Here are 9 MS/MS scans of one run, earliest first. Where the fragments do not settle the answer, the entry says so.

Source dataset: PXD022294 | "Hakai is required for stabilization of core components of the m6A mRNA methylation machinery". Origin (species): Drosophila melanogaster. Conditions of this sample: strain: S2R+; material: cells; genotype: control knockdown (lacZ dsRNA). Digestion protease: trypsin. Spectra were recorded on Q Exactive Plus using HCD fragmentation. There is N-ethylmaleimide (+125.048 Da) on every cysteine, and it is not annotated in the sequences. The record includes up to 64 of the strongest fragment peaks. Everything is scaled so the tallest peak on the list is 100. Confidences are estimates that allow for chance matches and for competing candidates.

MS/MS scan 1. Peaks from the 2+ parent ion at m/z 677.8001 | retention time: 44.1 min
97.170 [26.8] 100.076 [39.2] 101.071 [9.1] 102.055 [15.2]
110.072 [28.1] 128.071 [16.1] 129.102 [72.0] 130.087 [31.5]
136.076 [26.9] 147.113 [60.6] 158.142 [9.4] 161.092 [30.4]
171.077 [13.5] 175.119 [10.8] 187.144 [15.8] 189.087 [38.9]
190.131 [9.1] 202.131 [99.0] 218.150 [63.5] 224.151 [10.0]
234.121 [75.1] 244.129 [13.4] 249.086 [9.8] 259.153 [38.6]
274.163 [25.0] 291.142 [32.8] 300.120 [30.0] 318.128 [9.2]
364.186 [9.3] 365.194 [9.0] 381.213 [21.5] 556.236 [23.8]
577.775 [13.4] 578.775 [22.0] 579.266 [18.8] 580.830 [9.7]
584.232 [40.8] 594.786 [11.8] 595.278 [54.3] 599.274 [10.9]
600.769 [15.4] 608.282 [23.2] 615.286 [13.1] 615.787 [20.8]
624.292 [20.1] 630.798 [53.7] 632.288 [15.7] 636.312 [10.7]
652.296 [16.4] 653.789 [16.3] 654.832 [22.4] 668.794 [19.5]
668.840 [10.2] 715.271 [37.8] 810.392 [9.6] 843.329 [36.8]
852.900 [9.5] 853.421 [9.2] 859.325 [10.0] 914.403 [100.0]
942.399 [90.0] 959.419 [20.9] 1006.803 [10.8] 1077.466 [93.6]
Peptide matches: none found
Neutral mass: 1353.586 Da

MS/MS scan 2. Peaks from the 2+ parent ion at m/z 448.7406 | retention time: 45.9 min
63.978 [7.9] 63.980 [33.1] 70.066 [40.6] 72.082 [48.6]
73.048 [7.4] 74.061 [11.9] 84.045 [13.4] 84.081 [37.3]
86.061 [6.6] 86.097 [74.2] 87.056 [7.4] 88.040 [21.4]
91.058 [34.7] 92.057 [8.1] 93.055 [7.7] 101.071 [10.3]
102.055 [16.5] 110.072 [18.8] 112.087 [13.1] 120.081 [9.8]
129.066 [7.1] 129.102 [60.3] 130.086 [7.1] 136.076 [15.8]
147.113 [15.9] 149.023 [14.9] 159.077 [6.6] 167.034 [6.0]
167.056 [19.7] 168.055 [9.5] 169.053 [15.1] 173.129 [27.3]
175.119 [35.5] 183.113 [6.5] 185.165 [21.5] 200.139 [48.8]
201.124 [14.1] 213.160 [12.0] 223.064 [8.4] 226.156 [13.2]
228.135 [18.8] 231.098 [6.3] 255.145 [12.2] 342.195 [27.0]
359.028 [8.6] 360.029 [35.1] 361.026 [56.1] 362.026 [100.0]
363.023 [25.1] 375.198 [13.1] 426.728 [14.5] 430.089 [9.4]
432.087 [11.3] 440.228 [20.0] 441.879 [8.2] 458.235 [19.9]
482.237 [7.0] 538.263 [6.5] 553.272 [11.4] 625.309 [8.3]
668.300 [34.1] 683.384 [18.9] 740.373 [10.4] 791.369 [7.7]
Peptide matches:
#1 RGFYTPR: 35%
Neutral mass: 895.467 Da
Assignments:
70.066	P immonium
74.061	T immonium
112.087	R-NH3 immonium
120.081	F immonium
136.076	Y immonium
175.119	y1
255.145	y2-NH3
440.228	parent-NH3 2+
625.309	b5
740.373	y6

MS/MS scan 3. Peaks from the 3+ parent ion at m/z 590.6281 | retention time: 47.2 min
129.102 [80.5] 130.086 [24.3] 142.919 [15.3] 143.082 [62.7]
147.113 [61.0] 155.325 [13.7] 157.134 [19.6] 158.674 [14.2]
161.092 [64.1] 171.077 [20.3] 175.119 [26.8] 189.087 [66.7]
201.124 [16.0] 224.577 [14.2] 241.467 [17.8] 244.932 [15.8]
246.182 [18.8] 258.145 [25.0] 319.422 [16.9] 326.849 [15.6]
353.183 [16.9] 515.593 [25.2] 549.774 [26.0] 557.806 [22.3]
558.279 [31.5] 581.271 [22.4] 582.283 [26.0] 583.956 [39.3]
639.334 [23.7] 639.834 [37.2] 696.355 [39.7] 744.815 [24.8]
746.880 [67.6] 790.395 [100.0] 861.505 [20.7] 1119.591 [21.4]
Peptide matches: no confident match
Neutral mass: 1768.862 Da

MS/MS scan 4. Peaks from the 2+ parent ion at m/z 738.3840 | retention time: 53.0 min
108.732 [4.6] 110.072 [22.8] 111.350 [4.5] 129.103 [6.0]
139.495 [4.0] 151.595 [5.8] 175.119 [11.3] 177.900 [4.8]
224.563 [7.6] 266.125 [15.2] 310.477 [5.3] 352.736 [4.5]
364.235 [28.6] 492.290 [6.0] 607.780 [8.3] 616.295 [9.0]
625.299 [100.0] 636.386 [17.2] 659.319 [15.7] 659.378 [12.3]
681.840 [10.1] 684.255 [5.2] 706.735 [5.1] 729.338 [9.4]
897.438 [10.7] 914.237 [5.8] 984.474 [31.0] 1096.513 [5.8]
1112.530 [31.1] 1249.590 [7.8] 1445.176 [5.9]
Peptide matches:
#1 ILHQSSSSYQVAR: 98%
Monoisotopic mass: 1474.7528 Da; Matched intensity: 67%; Bond coverage: 6 of 12; Neutral mass: 1474.753 Da
Assignments:
110.072	H immonium
175.119	y1
266.125	HQ internal
364.235	b3
492.290	b4
616.295	y11-H2O 2+
625.299	y11 2+
681.840	y12 2+
897.438	y8
984.474	y9
1112.530	y10
1249.590	y11

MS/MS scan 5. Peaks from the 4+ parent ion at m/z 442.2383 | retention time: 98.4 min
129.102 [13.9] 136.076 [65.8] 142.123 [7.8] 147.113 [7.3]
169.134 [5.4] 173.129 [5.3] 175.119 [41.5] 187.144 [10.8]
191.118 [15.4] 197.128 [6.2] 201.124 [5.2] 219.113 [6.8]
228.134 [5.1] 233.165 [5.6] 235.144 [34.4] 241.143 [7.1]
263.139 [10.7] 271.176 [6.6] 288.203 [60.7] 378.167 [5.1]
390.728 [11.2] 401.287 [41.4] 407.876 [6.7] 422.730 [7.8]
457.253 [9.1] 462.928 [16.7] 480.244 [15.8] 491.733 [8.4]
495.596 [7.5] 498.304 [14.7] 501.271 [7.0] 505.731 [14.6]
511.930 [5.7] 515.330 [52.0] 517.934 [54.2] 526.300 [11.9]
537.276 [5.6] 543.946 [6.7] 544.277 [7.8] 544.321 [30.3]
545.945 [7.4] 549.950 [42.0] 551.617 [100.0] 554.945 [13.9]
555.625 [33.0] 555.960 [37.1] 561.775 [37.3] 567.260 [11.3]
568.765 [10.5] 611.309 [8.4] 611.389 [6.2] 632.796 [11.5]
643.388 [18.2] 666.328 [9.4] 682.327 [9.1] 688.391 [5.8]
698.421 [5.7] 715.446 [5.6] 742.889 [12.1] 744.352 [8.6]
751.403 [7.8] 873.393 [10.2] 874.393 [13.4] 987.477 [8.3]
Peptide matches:
#1 LTLRDEEEHVQQIR: 75%
Neutral mass: 1764.924 Da
Assignments:
175.119	y1
187.144	a2
197.128	b2-H2O
271.176	y2-NH3
288.203	y2
390.728	y6 2+
480.244	y11 3+
517.934	y12 3+
544.321	y4
551.617	y13 3+
632.796	y10-H2O 2+
643.388	y5

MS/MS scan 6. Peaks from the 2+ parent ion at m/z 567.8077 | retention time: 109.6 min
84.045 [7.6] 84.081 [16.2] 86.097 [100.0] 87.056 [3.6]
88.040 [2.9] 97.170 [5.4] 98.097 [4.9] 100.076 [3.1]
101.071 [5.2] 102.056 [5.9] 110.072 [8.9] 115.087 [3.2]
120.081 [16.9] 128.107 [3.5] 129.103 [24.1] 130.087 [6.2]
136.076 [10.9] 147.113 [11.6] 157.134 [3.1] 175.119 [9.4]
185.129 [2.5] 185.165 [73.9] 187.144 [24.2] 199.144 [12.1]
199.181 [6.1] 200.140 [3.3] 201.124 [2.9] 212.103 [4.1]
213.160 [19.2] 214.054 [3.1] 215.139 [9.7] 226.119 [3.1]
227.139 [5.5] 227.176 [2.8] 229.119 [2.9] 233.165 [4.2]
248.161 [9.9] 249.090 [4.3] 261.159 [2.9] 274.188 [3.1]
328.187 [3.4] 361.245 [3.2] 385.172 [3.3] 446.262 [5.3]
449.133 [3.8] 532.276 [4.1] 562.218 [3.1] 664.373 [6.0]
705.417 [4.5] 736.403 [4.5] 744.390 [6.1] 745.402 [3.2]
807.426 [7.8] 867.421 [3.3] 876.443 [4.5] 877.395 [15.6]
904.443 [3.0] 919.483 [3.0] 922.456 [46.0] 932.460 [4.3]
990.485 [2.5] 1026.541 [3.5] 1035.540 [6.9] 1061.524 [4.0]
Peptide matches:
#1 VLDTMSEIVK: 60%
Neutral mass: 1133.601 Da
Assignments:
84.045	E-H2O immonium
84.081	K-NH3 immonium
86.097	L/I immonium
88.040	D immonium
102.056	E immonium
129.103	y1-H2O
130.087	y1-NH3
147.113	y1
185.165	a2
201.124	LD-CO internal
213.160	b2
229.119	LD internal
328.187	b3
807.426	y7
904.443	y8-H2O
922.456	y8
1035.540	y9

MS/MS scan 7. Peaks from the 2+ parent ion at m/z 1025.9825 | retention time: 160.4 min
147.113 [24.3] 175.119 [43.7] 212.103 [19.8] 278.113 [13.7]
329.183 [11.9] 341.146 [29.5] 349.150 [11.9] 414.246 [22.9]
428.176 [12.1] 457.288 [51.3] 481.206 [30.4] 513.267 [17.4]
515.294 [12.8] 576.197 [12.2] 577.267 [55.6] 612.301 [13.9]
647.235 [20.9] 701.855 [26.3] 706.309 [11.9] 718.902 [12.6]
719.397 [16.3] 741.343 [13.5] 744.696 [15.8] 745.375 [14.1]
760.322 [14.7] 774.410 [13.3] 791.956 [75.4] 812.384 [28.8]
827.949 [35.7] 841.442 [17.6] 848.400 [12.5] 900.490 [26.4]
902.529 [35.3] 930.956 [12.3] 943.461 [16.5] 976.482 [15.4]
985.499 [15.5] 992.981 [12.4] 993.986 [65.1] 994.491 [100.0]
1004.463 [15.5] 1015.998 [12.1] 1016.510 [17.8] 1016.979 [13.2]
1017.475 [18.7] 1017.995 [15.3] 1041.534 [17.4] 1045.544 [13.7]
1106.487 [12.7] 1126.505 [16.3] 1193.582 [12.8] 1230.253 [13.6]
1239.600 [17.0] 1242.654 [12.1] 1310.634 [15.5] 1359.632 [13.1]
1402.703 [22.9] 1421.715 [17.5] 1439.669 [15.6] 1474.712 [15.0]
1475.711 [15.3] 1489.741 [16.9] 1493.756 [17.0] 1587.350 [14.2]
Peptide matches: not identified
Neutral mass: 2049.950 Da

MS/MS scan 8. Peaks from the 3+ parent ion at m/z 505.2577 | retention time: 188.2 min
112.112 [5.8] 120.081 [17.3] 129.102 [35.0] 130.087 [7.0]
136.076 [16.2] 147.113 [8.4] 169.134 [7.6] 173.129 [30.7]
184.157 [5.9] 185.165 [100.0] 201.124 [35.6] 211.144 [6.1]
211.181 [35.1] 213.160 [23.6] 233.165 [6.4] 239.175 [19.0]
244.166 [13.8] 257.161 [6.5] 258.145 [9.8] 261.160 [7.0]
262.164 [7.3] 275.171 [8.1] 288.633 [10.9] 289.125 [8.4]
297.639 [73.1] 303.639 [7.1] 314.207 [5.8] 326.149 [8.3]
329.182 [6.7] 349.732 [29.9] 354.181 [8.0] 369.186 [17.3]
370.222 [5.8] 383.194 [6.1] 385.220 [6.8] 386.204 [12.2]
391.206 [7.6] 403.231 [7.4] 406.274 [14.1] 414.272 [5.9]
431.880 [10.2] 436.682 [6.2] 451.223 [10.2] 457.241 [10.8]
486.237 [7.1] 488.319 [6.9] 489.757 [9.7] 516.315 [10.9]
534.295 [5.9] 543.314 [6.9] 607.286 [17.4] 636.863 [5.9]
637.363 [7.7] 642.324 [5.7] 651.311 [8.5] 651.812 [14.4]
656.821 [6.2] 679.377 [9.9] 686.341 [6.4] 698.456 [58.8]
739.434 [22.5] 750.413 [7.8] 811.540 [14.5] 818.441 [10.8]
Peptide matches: not identified
Neutral mass: 1512.751 Da

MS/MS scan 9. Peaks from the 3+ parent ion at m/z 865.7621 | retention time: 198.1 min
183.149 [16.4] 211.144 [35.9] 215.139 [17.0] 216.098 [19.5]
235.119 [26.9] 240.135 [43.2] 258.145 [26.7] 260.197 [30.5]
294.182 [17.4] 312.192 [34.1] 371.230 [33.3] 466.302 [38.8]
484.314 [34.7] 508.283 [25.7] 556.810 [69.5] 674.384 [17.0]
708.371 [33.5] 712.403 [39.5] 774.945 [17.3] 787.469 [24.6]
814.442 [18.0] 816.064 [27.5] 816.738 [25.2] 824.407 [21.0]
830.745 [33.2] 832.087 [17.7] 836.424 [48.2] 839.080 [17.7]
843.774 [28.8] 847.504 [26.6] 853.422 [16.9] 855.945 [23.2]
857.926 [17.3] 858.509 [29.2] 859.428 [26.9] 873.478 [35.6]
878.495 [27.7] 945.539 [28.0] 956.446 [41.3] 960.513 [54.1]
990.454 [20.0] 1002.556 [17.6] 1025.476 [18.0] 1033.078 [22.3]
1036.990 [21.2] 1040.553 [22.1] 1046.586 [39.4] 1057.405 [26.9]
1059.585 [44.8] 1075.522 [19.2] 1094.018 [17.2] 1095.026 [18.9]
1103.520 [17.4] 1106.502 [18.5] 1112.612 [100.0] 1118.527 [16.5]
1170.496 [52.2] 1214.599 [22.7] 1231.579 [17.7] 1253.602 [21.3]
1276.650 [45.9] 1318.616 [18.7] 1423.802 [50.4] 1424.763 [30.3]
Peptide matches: unknown
Neutral mass: 2594.264 Da